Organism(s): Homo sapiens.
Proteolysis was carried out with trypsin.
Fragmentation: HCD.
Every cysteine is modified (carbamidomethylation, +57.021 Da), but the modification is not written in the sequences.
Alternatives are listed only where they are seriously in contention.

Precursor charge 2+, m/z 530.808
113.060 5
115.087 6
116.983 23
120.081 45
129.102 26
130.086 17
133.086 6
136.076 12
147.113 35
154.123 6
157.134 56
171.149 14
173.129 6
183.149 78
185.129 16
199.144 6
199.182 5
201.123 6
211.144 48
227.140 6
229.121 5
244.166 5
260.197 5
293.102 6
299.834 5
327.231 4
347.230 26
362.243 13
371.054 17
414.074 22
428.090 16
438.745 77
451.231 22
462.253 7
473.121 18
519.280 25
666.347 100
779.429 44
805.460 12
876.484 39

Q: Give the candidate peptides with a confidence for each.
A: AIPLFGN[+0.9840]SLK
Estimated probability: 99%

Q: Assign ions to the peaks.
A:
120.081  F immonium
129.102  y1-H2O
130.086  y1-NH3
147.113  y1
157.134  a2
173.129  internal SL-CO
183.149  internal IP-CO
185.129  b2
201.123  internal SL
211.144  internal IP
260.197  y2
347.230  y3
438.745  y8++
462.253  y4
519.280  y5
666.347  y6
779.429  y7
876.484  y8